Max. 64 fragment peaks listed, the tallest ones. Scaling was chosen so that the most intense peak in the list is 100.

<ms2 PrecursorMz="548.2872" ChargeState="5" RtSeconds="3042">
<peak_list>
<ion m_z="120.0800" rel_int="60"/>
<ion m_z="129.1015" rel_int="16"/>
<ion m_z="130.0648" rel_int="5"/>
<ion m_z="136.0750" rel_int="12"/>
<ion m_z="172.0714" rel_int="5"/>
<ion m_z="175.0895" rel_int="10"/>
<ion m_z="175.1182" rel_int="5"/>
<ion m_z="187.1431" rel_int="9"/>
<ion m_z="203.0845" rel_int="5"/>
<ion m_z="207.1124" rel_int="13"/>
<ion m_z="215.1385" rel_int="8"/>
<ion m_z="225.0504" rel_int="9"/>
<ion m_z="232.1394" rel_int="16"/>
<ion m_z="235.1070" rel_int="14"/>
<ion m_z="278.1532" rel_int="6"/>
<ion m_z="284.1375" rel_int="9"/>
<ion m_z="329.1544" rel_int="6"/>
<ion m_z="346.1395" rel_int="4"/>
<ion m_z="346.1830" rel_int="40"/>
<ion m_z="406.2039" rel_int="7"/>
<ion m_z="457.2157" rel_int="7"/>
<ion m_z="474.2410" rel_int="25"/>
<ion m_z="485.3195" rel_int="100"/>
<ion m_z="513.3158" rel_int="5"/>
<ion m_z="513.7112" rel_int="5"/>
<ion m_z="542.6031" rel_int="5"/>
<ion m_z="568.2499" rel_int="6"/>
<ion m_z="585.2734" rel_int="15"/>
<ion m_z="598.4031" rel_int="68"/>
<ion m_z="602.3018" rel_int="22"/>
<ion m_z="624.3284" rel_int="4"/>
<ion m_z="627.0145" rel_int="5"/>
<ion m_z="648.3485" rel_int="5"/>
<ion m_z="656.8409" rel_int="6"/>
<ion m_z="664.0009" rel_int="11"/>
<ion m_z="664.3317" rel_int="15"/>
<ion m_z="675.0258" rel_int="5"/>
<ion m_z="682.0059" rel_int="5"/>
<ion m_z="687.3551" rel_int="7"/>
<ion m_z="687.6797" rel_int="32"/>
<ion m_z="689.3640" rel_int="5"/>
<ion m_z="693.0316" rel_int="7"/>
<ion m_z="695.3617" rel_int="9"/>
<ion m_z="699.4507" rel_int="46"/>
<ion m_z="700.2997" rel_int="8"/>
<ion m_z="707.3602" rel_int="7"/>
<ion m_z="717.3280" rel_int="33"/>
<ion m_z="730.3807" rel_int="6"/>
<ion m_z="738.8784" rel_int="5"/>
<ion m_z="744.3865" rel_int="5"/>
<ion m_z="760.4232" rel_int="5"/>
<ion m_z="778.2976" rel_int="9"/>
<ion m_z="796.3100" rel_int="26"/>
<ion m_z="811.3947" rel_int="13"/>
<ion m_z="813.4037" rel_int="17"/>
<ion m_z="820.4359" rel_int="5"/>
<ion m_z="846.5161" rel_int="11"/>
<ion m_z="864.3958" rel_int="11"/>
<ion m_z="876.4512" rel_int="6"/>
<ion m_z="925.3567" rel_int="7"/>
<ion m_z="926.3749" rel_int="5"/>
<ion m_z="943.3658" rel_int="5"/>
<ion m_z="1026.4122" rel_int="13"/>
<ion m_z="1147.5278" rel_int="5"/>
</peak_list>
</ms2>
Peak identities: {"175.12": "y1 +R", "232.14": "y2 +G", "346.18": "y3 +N", "474.24": "y4 +Q", "602.30": "y5 +Q", "717.33": "y6 +D", "864.40": "y7 +F", "1147.53": "y9 +PW", "172.07": "b2 +NG", "346.14": "b4 +SS", "329.15": "y3-NH3", "457.22": "y4-NH3", "585.27": "y5-NH3", "700.30": "y6-NH3", "120.08": "Imm-F", "136.08": "Imm-Y"}
Match: NGSSLAKIYTEAKKVPWFDQQNGR
P(correct): 90%
Modified residues: none | Chemical formula: C122H189N35O37 | Calculated monoisotopic mass: 2736.3984 Da | Precursor mass error: +0.5 ppm | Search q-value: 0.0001 | Taxon: Homo sapiens | Precursor neutral mass: 2736.400 Da

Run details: The sample under study is from Homo sapiens. Conditions of this sample: strain: HAP1; material: cells; genotype: ADO knockout, transfected with JUNB-FLAG plasmid; health: chronic myelogenous leukemia derived cell line; treatment: non-targeting control siRNA; dose: 25 nM siRNA; medium: IMDM; extract: JUNB-FLAG immunoprecipitation (Flag-Trap), Arg-C digest. The fragmentation method was HCD, and the measurements were made on Orbitrap Eclipse.